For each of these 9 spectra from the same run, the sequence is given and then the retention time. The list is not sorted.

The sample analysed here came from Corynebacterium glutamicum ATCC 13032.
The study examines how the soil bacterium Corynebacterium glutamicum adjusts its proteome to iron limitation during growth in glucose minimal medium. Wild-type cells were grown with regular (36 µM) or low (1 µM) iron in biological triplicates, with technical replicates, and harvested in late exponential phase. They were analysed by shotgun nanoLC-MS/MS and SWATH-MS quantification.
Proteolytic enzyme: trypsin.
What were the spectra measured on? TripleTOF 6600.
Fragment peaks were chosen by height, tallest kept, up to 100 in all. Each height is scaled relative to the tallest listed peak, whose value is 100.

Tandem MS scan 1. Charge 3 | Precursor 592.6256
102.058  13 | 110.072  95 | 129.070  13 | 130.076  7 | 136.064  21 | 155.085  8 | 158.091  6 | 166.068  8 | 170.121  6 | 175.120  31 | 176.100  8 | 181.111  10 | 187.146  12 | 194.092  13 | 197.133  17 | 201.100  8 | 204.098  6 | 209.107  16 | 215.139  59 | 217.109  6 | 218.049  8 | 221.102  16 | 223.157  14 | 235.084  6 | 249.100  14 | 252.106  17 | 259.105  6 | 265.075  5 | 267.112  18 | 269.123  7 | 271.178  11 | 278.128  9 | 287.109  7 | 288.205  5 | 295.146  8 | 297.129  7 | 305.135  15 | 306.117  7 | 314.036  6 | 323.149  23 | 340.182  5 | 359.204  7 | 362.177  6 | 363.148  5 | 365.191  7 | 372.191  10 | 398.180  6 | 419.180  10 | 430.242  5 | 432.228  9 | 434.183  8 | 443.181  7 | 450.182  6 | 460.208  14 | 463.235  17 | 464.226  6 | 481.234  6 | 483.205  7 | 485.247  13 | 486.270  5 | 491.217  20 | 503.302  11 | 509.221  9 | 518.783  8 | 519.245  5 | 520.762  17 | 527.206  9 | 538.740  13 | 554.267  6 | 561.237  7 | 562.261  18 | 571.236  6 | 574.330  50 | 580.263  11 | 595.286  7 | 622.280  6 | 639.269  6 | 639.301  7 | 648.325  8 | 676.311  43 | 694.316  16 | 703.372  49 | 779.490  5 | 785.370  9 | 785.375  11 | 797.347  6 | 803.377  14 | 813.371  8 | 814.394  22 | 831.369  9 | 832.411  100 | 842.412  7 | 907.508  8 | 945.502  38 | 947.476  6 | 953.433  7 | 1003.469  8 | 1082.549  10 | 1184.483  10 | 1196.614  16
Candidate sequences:
1. EIEHANHIEEANTLR (prob. 99%)
Fragment ions: {"175.120": "y1 +R", "288.205": "y2 +L", "503.302": "y4 +NT", "574.330": "y5 +A", "703.372": "y6 +E", "832.411": "y7 +E", "945.502": "y8 +I", "1082.549": "y9 +H", "1196.614": "y10 +N", "580.263": "b5", "694.316": "b6 +N", "831.369": "b7 +H", "158.091": "y1-NH3", "271.178": "y2-NH3", "486.270": "y4-NH3", "814.394": "y7-H2O", "491.217": "b4-H2O", "562.261": "b5-H2O", "676.311": "b6-H2O", "813.371": "b7-H2O", "464.226": "b8-NH3++", "215.139": "a2", "803.377": "a7", "323.149": "HAN internal", "365.191": "NHI internal", "460.208": "HANH internal", "110.072": "imm. H"}
Elution time: 22.6 minutes

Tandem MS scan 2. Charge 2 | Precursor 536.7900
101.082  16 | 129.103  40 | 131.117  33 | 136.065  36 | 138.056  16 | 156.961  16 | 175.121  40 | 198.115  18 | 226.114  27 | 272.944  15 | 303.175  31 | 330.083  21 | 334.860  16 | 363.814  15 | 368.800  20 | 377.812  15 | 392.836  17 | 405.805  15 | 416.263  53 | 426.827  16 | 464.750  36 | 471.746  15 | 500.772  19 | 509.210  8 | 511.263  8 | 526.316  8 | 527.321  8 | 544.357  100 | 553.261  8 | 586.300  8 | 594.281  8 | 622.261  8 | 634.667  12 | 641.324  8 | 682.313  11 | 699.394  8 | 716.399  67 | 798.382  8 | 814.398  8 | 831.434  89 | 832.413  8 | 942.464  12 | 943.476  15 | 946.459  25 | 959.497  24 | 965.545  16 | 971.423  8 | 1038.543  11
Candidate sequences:
1. IQDGDKLAGR (prob. 99%)
Fragment ions: {"175.121": "y1 +R", "303.175": "y3 +AG", "416.263": "y4 +L", "544.357": "y5 +K", "716.399": "y7 +GD", "831.434": "y8 +D", "959.497": "y9 +Q", "527.321": "y5-NH3", "814.398": "y8-NH3", "942.464": "y9-NH3"}
Elution time: 12.9 minutes

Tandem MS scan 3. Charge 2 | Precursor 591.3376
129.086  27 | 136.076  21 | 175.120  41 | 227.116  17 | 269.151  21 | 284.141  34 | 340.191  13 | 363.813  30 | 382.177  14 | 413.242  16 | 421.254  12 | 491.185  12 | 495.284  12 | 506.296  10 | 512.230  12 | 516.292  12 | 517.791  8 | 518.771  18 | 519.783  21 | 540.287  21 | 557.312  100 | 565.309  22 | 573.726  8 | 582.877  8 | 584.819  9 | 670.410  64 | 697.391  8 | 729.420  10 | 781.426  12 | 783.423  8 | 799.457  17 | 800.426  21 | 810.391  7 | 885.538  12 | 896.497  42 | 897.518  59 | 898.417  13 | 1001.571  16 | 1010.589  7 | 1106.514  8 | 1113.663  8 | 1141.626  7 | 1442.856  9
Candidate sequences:
1. ATLPELPWVR (prob. 99%)
Fragment ions: {"175.120": "y1 +R", "557.312": "y4 +PWV", "670.410": "y5 +L", "799.457": "y6 +E", "896.497": "y7 +P", "540.287": "y4-NH3", "781.426": "y6-H2O", "340.191": "LPE internal"}
Elution time: 77.7 minutes

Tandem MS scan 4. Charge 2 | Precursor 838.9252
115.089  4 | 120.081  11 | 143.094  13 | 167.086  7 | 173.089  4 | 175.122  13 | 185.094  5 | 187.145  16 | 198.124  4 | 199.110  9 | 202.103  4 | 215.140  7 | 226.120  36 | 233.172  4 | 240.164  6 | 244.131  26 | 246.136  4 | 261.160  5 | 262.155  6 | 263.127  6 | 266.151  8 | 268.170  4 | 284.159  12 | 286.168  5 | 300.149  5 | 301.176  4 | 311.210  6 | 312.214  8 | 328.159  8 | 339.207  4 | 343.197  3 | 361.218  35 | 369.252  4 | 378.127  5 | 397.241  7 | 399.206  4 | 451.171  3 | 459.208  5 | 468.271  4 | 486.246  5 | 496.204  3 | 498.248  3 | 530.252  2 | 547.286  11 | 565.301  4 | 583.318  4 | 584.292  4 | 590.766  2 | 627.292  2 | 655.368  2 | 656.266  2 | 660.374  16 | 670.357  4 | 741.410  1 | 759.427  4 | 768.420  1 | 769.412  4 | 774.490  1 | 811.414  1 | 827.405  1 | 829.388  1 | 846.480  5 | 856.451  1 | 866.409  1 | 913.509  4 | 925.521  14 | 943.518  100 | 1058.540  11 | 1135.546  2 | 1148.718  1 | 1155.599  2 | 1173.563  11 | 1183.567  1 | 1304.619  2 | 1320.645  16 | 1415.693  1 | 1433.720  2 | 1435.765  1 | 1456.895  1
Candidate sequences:
1. AATLFDDPSVIADVSR (prob. 99%)
Fragment ions: {"175.122": "y1 +R", "262.155": "y2 +S", "361.218": "y3 +V", "547.286": "y5 +AD", "660.374": "y6 +I", "759.427": "y7 +V", "846.480": "y8 +S", "943.518": "y9 +P", "1058.540": "y10 +D", "1173.563": "y11 +D", "1320.645": "y12 +F", "1433.720": "y13 +L", "244.131": "b3 +AAT", "1415.693": "b14", "530.252": "y5-NH3", "925.521": "y9-H2O", "226.120": "b3-H2O", "339.207": "b4-H2O", "115.089": "a2", "185.094": "PS internal", "187.145": "TL-CO internal", "215.140": "TL internal", "261.160": "LF internal", "266.151": "PSV-H2O internal", "284.159": "PSV internal", "378.127": "FDD internal", "120.081": "imm. F"}
Elution time: 74.5 minutes

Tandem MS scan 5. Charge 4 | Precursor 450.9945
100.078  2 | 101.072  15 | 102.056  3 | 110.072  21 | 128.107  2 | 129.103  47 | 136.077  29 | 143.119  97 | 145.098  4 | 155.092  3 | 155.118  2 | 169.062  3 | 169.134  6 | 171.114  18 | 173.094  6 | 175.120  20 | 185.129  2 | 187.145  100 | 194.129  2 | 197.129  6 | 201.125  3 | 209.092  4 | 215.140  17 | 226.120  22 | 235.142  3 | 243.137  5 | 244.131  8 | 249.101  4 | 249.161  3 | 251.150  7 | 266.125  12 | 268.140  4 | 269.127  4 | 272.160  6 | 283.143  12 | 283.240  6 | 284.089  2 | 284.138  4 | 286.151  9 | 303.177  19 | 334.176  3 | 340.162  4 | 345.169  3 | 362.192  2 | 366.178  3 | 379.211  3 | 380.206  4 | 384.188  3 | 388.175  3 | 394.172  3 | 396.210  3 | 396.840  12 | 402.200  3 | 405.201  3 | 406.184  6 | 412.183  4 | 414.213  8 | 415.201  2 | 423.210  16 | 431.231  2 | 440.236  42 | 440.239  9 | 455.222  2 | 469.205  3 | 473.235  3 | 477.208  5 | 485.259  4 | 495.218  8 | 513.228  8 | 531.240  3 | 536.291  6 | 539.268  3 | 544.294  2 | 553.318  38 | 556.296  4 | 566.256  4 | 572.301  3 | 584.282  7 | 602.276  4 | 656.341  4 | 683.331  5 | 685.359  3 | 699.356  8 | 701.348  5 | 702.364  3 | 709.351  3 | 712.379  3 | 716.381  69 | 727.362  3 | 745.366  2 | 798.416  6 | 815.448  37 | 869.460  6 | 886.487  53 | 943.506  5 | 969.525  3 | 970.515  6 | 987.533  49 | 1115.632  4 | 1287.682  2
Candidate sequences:
1. AVTLEGDKTAVYLHQR (prob. 99%)
Fragment ions: {"175.120": "y1 +R", "303.177": "y2 +Q", "440.236": "y3 +H", "553.318": "y4 +L", "716.381": "y5 +Y", "815.448": "y6 +V", "886.487": "y7 +A", "987.533": "y8 +T", "1115.632": "y9 +K", "1287.682": "y11 +GD", "544.294": "y14+++ +TLE", "171.114": "b2 +AV", "272.160": "b3 +T", "286.151": "y2-NH3", "423.210": "y3-NH3", "536.291": "y4-NH3", "699.356": "y5-NH3", "798.416": "y6-NH3", "869.460": "y7-NH3", "969.525": "y8-H2O", "970.515": "y8-NH3", "485.259": "y8-H2O++", "143.119": "a2", "145.098": "TA-CO internal", "173.094": "TA internal", "187.145": "TL-CO internal", "197.129": "TL-H2O internal", "201.125": "VT internal", "215.140": "TL internal", "244.131": "DK internal", "251.150": "LH internal", "266.125": "HQ internal", "334.176": "AVY internal", "379.211": "LHQ internal", "402.200": "GDKT internal", "414.213": "YLH internal", "101.072": "imm. Q", "102.056": "imm. E", "110.072": "imm. H", "136.077": "imm. Y"}
Elution time: 38.5 minutes

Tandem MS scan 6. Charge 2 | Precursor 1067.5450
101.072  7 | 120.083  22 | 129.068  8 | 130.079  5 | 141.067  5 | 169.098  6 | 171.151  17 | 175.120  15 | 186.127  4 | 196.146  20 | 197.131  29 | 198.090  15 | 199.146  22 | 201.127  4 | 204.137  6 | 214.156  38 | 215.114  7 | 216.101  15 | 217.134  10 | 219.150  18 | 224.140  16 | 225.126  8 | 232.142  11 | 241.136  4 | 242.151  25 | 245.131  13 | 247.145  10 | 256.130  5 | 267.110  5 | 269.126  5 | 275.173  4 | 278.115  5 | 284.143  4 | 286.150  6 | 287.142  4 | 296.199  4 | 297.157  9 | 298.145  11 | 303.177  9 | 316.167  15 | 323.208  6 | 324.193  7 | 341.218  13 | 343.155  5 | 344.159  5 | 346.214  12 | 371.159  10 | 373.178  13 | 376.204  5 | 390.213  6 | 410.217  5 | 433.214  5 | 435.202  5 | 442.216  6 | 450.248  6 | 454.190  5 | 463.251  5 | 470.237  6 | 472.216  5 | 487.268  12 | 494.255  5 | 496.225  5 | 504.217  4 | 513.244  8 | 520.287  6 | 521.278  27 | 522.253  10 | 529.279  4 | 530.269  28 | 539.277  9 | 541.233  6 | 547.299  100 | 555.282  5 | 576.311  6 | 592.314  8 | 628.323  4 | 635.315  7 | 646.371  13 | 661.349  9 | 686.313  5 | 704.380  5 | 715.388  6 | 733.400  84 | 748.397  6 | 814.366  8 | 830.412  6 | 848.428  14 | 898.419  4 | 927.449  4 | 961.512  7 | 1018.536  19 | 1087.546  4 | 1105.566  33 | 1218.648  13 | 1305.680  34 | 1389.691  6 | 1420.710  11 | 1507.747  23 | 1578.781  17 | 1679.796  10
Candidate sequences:
1. QLVNTASDSLSGLDSVPFAGR (prob. 99%)
Fragment ions: {"175.120": "y1 +R", "232.142": "y2 +G", "303.177": "y3 +A", "450.248": "y4 +F", "547.299": "y5 +P", "646.371": "y6 +V", "733.400": "y7 +S", "848.428": "y8 +D", "961.512": "y9 +L", "1018.536": "y10 +G", "1105.566": "y11 +S", "1218.648": "y12 +L", "1305.680": "y13 +S", "1420.710": "y14 +D", "1507.747": "y15 +S", "1578.781": "y16 +A", "242.151": "b2 +QL", "341.218": "b3 +V", "215.114": "y2-NH3", "286.150": "y3-NH3", "433.214": "y4-NH3", "530.269": "y5-NH3", "715.388": "y7-H2O", "830.412": "y8-H2O", "1087.546": "y11-H2O", "224.140": "b2-H2O", "225.126": "b2-NH3", "323.208": "b3-H2O", "324.193": "b3-NH3", "539.277": "b5-NH3", "898.419": "b9-H2O", "101.072": "a1", "214.156": "a2", "129.068": "AG internal", "197.131": "VP internal", "217.134": "PF-CO internal", "245.131": "PF internal", "316.167": "PFA internal", "120.083": "imm. F"}
Elution time: 74.6 minutes

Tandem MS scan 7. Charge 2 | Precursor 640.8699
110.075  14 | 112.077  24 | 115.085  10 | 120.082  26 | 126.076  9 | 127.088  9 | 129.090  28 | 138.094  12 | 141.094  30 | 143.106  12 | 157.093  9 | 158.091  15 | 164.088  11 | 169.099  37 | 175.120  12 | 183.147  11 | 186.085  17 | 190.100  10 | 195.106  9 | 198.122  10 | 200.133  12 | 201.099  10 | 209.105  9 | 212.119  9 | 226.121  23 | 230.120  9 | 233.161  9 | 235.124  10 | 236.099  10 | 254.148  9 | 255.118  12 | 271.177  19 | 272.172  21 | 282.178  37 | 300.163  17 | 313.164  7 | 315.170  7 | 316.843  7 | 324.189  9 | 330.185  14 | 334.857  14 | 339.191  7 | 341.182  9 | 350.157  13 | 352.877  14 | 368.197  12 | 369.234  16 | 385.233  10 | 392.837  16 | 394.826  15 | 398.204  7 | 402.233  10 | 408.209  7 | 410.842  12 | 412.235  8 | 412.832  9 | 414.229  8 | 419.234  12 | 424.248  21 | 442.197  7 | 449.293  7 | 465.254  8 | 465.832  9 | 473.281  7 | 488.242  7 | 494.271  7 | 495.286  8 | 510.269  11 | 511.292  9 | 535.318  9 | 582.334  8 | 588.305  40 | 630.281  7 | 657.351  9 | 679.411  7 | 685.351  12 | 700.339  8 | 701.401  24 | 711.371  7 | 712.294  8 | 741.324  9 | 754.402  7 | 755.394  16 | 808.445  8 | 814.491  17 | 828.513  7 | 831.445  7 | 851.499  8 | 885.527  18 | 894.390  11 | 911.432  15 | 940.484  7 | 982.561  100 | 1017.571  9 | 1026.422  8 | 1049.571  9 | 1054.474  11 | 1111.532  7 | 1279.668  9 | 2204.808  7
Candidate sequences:
1. AGGIPALLGELNR (prob. 99%)
Fragment ions: {"175.120": "y1 +R", "588.305": "y5", "701.401": "y6 +L", "814.491": "y7 +L", "885.527": "y8 +A", "982.561": "y9 +P", "186.085": "b3 +AGG", "158.091": "a3"}
Elution time: 77.7 minutes

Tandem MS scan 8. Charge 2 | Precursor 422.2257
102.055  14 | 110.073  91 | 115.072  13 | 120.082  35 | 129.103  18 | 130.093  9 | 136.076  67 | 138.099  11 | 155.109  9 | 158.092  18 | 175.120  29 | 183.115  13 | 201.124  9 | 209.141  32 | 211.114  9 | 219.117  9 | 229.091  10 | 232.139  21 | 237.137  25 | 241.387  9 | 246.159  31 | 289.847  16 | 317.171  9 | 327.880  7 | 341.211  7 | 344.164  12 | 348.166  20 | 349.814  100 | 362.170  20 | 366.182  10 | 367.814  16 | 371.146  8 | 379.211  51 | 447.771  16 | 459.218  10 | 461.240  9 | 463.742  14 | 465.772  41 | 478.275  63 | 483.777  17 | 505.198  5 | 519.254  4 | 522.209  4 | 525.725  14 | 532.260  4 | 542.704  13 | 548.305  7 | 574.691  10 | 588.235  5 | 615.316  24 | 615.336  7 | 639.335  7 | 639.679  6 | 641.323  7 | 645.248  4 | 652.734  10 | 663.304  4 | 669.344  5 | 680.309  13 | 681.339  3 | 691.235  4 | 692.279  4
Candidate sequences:
1. EVHVFGR (prob. 98%)
Fragment ions: {"175.120": "y1 +R", "232.139": "y2 +G", "379.211": "y3 +F", "478.275": "y4 +V", "615.336": "y5 +H", "366.182": "b3 +EVH", "669.344": "b6 +VFG", "158.092": "y1-NH3", "348.166": "b3-H2O", "102.055": "a1", "201.124": "a2", "110.073": "imm. H", "120.082": "imm. F"}
Elution time: 23.8 minutes

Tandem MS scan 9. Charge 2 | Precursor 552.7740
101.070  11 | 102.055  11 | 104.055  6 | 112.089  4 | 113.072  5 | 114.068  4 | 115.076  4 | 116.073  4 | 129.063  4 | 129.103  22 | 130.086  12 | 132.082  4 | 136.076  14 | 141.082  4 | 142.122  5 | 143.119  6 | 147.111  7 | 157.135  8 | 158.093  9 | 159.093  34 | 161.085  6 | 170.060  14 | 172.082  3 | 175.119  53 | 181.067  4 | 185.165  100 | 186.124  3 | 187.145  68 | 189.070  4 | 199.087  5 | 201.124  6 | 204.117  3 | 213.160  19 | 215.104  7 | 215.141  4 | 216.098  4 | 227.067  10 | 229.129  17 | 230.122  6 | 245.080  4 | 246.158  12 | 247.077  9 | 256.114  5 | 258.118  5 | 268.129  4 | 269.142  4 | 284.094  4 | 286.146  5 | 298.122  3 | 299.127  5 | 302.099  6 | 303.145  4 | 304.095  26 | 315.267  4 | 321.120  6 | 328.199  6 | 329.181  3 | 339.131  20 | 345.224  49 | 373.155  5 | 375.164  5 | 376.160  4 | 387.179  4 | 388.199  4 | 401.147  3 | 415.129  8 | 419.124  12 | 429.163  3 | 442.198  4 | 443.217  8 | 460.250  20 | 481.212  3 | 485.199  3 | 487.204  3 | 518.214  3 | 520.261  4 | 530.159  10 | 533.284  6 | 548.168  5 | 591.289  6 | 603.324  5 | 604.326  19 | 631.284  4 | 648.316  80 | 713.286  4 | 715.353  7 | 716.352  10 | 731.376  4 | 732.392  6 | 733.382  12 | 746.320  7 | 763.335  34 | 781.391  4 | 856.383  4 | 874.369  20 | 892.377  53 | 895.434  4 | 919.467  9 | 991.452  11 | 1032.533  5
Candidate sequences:
1. LVEDGMDVAR (prob. 99%)
Fragment ions: {"175.119": "y1 +R", "246.158": "y2 +A", "345.224": "y3 +V", "460.250": "y4 +D", "591.289": "y5 +M", "648.316": "y6 +G", "763.335": "y7 +D", "892.377": "y8 +E", "991.452": "y9 +V", "213.160": "b2 +LV", "158.093": "y1-NH3", "229.129": "y2-NH3", "328.199": "y3-NH3", "443.217": "y4-NH3", "631.284": "y6-NH3", "746.320": "y7-NH3", "874.369": "y8-H2O", "185.165": "a2", "189.070": "GM internal", "215.104": "DV internal", "302.099": "EDG internal", "304.095": "DGM internal", "419.124": "DGMD internal", "102.055": "imm. E", "104.055": "imm. M"}
Elution time: 30.9 minutes